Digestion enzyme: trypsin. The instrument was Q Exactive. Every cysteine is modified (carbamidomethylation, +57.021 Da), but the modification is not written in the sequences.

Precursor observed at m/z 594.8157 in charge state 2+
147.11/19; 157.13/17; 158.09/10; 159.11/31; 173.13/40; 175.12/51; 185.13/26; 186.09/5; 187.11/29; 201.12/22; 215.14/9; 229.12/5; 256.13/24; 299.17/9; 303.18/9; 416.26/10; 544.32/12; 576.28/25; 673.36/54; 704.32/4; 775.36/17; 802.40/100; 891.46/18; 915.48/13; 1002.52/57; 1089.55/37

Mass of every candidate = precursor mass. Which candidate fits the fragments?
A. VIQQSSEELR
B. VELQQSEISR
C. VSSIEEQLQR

C

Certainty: 0.99
Peak assignments:
y1 175.12
y2 303.18
y3 416.26
y4 544.32
y5 673.36
y6 802.40
y7 915.48
y8 1002.52
y9 1089.55
b2 187.11
y1-NH3 158.09
b3-H2O 256.13
a2 159.11
internal-SI-CO 173.13
internal-SI 201.12